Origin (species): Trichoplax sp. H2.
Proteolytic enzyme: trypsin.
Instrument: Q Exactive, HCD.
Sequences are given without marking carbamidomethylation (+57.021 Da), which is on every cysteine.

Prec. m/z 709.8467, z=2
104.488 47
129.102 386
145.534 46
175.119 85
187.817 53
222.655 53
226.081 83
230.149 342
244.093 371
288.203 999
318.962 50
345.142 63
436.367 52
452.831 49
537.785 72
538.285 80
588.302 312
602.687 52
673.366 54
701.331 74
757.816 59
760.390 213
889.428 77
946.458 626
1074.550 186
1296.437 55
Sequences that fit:
1) NETKGESAAQDIR (prob. 0.99)
Chemical formula: C56H95N19O24 | Error: -0.6 ppm | Explained intensity: 80% | Neutral mass: 1417.679 Da
Assigned peaks:
mz,ion
288.203,y2+
946.458,y9+
244.093,b2+
230.149,int TK
588.302,y11++
760.390,y7+
1074.550,y10+
175.119,y1+
226.081,b2-H2O+
538.285,y10++ isotope
889.428,y8+
701.331,prec-NH3++
537.785,y10++
345.142,b3+
673.366,y6+